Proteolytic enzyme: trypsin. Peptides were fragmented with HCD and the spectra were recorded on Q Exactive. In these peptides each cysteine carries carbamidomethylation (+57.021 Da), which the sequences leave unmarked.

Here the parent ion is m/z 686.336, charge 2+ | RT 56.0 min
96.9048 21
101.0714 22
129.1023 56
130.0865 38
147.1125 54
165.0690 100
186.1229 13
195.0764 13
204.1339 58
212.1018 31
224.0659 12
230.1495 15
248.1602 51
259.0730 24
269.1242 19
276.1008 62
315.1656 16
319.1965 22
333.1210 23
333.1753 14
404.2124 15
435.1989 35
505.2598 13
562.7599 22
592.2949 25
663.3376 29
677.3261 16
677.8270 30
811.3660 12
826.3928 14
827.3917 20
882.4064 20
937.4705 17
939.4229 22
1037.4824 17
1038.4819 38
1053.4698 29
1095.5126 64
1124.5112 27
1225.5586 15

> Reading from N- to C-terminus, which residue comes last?
Lysine [K].

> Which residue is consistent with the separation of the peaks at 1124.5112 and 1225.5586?
The match is threonine (T): gap 101.0474, residue mass 101.0477.

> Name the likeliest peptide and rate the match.
RYDAFGTAGNATK
Reliability: 0.99

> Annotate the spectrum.
147.1125 y1 | 248.1602 y2 | 319.1965 y3 | 937.4705 y10 | 435.1989 b3 | 811.3660 b7 | 882.4064 b8 | 939.4229 b9 | 1053.4698 b10 | 1124.5112 b11 | 562.7599 b11++ | 1225.5586 b12 | 129.1023 y1-H2O | 130.0865 y1-NH3 | 230.1495 y2-H2O | 677.3261 parent-H2O++ | 677.8270 parent-NH3++